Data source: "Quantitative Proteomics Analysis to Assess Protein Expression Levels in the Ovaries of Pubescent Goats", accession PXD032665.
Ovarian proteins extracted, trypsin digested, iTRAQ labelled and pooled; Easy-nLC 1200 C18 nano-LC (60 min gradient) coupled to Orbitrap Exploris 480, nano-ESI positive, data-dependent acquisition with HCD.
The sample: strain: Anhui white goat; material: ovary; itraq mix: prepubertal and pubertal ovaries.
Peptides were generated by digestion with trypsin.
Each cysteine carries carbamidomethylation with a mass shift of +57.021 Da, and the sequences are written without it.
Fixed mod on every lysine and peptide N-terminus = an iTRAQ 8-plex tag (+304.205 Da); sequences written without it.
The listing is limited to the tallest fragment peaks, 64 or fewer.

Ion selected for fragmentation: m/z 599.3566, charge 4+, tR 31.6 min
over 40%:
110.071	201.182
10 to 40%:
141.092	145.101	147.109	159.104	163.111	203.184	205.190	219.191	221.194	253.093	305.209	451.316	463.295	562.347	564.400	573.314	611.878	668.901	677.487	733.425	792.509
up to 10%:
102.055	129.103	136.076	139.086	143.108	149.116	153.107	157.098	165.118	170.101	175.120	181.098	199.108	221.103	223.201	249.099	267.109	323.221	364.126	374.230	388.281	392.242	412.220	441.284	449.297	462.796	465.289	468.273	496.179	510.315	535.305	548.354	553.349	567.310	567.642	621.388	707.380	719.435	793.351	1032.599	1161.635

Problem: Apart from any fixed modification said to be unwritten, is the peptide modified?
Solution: No reportable modification.

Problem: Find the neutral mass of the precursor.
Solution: It comes to 2393.397 Da, via (m/z − 1.00728) × 4.

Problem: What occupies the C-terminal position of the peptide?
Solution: It is lysine (K).

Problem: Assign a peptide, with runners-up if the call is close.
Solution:
1. STKPTVNEHDLLK (99%)

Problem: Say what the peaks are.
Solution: 110.07 (immonium H); 451.32 (y1); 463.30 (b3^2); 668.90 (b7^2); 733.43 (b8^2); 573.31 (b10^3); 564.40 (y2); 253.09 (internal HD); 305.21 (cleaved tag); 562.35 (b5^2); 611.88 (b6^2); 792.51 (y4); 677.49 (y3); 553.35 (b5-H2O^2); 102.06 (immonium E); 465.29 (y5^2); 412.22 (internal PTVN); 496.18 (internal NEHD); 392.24 (b1); 249.10 (internal EH-H2O); 199.11 (internal PT); 181.10 (internal PT-H2O); 267.11 (internal EH)

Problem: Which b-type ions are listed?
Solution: b1, b3, b5, b6, b7, b8 and b10.

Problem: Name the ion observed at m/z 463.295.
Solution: mz=463.295; ion=b3^2; description=the first 3 residues (STK), charge 2+

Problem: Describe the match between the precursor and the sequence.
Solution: Expected m/z 599.3584; deviation -3.1 ppm.

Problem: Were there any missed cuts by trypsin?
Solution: No site was missed.